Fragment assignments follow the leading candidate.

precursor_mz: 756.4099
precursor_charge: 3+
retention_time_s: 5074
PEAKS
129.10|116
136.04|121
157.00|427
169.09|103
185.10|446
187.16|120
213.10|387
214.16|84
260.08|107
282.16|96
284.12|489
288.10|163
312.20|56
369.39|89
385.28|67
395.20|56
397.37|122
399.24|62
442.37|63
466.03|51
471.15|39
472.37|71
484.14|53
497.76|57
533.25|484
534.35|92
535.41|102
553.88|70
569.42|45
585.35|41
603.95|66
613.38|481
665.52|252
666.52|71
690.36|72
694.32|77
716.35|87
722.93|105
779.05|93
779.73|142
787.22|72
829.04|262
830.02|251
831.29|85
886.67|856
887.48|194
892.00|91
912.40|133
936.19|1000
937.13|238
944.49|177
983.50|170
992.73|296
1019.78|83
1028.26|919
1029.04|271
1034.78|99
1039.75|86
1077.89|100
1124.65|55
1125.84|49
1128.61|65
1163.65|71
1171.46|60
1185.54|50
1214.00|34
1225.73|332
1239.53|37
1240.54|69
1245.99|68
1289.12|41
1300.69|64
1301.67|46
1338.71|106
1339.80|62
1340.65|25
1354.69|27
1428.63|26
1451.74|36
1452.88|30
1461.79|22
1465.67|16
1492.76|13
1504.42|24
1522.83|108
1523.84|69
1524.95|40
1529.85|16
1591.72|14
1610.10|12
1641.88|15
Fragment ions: y17++ at 936.19 | y19++ at 1028.26 | y16++ at 886.67 | b3 at 284.12 | y5 at 533.25 | a2 at 185.10 | y1-H2O at 157.00 | b2 at 213.10 | y18++ at 992.73 | y15++ at 829.04 | y12++ at 665.52 | y18-H2O++ at 983.50 | y14++ at 779.73 | b4 at 397.37 | y13++ at 722.93 | y10-H2O++ at 535.41 | y20++ at 1077.89 | y5 isotope at 534.35 | b11-NH3 at 1163.65
Peptide call: LVAIVDVIDQNRALVDGPCTR, probability 0.99
Formula: C97H167N29O31S; Calculated mass: 2266.2104 Da; Precursor mass error: -1.1 ppm; Cleavages seen: 10 of 20; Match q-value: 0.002; Observed mass: 2266.208 Da

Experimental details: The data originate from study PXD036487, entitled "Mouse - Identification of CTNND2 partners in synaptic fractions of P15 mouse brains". The sample material stems from Mus musculus. Conditions of this sample: strain: Swiss; material: brain synaptic membrane fraction; time: postnatal day 15. The protease used was trypsin. The mass spectrometer used was Orbitrap Fusion, with HCD as the fragmentation method. Expect fragment mass errors of up to 0.5 m/z.